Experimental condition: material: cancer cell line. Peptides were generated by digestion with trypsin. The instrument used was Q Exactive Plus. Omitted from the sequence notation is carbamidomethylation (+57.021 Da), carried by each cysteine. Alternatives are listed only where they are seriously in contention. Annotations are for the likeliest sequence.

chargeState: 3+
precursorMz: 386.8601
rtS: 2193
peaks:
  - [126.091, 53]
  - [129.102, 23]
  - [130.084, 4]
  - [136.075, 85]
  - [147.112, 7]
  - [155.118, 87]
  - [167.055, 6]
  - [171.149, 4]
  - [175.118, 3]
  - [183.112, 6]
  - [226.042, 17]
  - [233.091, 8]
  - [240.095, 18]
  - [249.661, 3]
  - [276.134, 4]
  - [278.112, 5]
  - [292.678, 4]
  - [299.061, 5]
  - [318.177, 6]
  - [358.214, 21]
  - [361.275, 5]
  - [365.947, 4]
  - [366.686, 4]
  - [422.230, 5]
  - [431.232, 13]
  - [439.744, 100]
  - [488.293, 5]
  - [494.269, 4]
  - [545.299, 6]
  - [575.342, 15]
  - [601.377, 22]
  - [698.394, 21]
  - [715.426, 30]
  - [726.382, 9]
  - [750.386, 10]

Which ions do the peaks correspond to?
175.12 y1 | 488.29 y5 | 601.38 y6 | 715.43 y7 | 358.21 y7^2 | 439.74 y8^2 | 292.68 y6-NH3^2 | 698.39 y7-NH3 | 431.23 y8-NH3^2 | 183.11 b2-H3PO4 | 278.11 internal YN | 136.08 imm(Y)

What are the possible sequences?
* S(+79.97)LYNLGGAKR [0.99]